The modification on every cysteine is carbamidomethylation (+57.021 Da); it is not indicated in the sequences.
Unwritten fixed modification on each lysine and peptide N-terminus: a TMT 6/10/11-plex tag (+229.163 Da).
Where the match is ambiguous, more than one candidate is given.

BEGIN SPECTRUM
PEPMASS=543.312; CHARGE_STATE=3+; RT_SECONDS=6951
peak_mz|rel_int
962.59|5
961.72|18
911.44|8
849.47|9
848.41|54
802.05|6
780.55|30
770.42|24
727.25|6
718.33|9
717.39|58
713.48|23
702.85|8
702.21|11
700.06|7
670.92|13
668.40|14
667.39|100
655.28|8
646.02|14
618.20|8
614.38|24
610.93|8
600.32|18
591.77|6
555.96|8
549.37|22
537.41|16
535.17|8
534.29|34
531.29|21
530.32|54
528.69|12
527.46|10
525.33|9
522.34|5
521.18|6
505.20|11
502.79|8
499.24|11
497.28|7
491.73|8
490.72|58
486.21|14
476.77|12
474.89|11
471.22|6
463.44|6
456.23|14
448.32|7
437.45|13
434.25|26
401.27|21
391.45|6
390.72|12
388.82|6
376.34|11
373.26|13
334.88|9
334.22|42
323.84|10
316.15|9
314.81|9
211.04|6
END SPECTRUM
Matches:
* AFTPAMIHEILR (secure)
PTMs: only the fixed ones
Theoretical neutral mass: 1626.9119 Da
Cleavages seen: 8 of 11
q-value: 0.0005
Organism: Paratrimastix pyriformis
Measured neutral mass: 1626.914 Da
Peptide ends: one end was not made by the enzyme
Peak identities: 401.27 y3, 530.32 y4, 667.39 y5, 334.22 y5^2, 780.55 y6, 390.72 y6^2, 911.44 y7, 456.23 y7^2, 448.32 b2, 549.37 b3, 717.39 b5, 848.41 b6, 614.38 b9^2, 670.92 b10^2, 537.41 prec-18^3, 668.40 y5 M+1, 718.33 b5 M+1, 849.47 b6 M+1

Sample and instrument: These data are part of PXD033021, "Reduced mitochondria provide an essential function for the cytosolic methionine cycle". Biological source: Paratrimastix pyriformis. Digest: trypsin. These are CID spectra acquired on Orbitrap Fusion. Fragment tolerance: 0.5 m/z.